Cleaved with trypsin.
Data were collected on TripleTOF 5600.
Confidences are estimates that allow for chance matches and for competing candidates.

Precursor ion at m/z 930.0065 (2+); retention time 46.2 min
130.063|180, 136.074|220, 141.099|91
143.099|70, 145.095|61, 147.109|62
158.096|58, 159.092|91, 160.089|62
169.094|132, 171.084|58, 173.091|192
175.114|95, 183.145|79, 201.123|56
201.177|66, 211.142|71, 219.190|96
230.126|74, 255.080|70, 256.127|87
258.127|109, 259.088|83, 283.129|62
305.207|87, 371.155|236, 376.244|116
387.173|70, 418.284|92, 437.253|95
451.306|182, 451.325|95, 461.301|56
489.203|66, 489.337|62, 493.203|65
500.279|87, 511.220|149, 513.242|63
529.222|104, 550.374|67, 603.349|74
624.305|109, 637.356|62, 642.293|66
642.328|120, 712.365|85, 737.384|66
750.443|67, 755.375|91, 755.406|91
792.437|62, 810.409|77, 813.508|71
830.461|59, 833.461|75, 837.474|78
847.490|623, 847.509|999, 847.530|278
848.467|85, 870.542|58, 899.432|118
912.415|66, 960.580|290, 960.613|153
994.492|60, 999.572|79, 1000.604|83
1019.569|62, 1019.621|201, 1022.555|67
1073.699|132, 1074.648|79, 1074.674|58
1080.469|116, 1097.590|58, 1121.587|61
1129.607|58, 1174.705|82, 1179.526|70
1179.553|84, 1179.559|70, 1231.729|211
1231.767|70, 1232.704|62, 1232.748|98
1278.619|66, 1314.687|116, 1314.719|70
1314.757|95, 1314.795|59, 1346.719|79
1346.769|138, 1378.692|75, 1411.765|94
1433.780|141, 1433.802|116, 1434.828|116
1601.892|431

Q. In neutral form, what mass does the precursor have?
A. 1857.998 Da, found by subtracting 1.00728 from the m/z and multiplying the difference by 2.

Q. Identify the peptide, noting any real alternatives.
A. WAPASDGTLIPISIVYR
Estimated confidence: 99%
Other possibilities: -

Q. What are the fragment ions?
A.
imm. Y: 136.074
imm. W: 159.092
a2: 230.126
internal PAS: 256.127
b2: 258.127
internal PASD: 371.155
y3: 437.253
b5: 513.242
internal PASDGT: 529.222
y5: 637.356
y6: 750.443
y15-H2O++: 792.437
y7-NH3: 830.461
y7: 847.509
b9: 899.432
y8: 960.580
b10-H2O: 994.492
y10: 1174.705
y11: 1231.729
y12: 1346.769
y13: 1433.802
y15: 1601.892

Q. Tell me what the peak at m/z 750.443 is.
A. The peak at m/z 750.443 is assigned to y6, which represents the last 6 residues (ISIVYR), charge 1+.

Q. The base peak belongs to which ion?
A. The annotation at m/z 847.509 is y7, which stands for the last 7 residues (PISIVYR), charge 1+.

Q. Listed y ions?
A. y3, y5, y6, y7, y8, y10, y11, y12, y13 and y15.